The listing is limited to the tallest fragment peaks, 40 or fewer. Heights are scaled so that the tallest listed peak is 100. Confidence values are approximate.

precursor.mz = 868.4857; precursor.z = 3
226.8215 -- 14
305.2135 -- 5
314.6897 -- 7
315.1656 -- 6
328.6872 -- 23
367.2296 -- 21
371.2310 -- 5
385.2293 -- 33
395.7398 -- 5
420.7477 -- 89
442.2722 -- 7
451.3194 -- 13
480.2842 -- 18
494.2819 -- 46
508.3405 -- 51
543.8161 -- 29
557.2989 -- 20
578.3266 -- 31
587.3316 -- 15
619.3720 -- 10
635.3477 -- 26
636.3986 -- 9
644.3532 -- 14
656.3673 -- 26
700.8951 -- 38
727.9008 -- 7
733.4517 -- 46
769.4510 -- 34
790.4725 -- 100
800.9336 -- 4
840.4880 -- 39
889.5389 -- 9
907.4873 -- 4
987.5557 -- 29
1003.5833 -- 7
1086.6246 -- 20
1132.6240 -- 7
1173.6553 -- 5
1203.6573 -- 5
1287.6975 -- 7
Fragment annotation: 451.3194 = y1+ +K[TMTpro]; 508.3405 = y2+ +G; 636.3986 = y3+ +Q; 733.4517 = y4+ +P; 367.2296 = y4++; 790.4725 = y5+ +G; 395.7398 = y5++; 889.5389 = y6+ +V; 1003.5833 = y7+ +N; 1132.6240 = y8+ +E; 1203.6573 = y9+ +A; 442.2722 = b1+ +[TMTpro]-H; 557.2989 = b2+ +D; 656.3673 = b3+ +V; 328.6872 = b3++; 769.4510 = b4+ +I; 385.2293 = b4++; 840.4880 = b5+ +A; 420.7477 = b5++; 987.5557 = b6+ +F; 494.2819 = b6++; 1086.6246 = b7+ +V; 543.8161 = b7++; 1173.6553 = b8+ +S; 587.3316 = b8++; 1287.6975 = b9+ +N; 644.3532 = b9++; 700.8951 = b10++ +L; 800.9336 = b12++ +AE; 907.4873 = b14++ +NV; 619.3720 = y3-NH3+; 578.3266 = b8-H2O++; 635.3477 = b9-H2O++; 727.9008 = b11-NH3++; 315.1656 = SNL internal; 305.2135 = whole tag
Proposed peptides:
* [TMTpro]-HDVIAFVSNLAENVGPQGK[TMTpro]: very strong
Elemental formula: C104[13C]14H189N27[15N]4O34 | Calculated mass: 2602.4364 Da | Precursor error: -0.4 ppm | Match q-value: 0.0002 | Source protein: Adenylosuccinate lyase (purB, Q6MLQ8) | Residues: 59-77 | Order not shown by the fragments: none

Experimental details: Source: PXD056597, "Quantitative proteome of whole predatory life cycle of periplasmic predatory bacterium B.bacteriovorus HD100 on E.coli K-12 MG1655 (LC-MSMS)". Sample organism: Bdellovibrio bacteriovorus HD100. Digestion was done with trypsin. Instrument of acquisition: Orbitrap Fusion Lumos.